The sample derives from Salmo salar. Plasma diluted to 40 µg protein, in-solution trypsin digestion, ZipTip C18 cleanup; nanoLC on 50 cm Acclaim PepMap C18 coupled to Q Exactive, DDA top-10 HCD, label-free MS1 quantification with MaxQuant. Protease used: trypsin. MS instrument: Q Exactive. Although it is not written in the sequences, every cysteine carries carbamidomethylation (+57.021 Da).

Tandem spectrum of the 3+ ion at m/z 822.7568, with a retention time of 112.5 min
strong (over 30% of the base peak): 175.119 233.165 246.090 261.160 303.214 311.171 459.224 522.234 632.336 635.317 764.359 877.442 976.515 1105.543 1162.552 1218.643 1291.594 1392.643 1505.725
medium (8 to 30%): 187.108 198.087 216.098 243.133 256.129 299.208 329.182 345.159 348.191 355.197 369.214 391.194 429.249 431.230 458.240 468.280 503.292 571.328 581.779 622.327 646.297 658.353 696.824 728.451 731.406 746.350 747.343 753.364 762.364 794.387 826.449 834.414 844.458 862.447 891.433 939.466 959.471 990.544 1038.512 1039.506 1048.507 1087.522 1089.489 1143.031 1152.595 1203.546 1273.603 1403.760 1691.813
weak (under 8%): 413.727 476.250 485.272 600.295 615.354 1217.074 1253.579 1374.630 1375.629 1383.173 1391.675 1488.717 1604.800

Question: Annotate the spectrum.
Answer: [(175.119, "y1+"), (187.108, "SV internal"), (198.087, "b2-H2O+"), (216.098, "b2+"), (233.165, "IF-CO internal"), (261.160, "IF internal"), (303.214, "y2+"), (311.171, "b3-H2O+"), (329.182, "b3+"), (348.191, "SIF internal"), (458.240, "b4-H2O+"), (459.224, "b4-NH3+"), (476.250, "b4+"), (503.292, "y4+"), (571.328, "b5-H2O+"), (581.779, "y11++"), (632.336, "y5+"), (646.297, "y12++"), (658.353, "b6-H2O+"), (696.824, "y13++"), (731.406, "y6+"), (753.364, "y14++"), (794.387, "y15-NH3++"), (844.458, "b8-H2O+"), (862.447, "y7+"), (939.466, "y18++"), (1048.507, "y9+"), (1087.522, "y10-H2O+"), (1162.552, "y11+"), (1291.594, "y12+"), (1374.630, "y13-H2O+"), (1375.629, "y13-H2O+ M+1"), (1392.643, "y13+"), (1505.725, "y14+"), (1691.813, "y16+")]

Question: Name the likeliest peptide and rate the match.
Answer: QSIFISVSVLTEGGGEMVEAEKR (high)

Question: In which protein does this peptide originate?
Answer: Complement C3 (LOC106595495, A0A1S3QRL5), residues 335 to 357 (other genes whose proteins hold it: 3).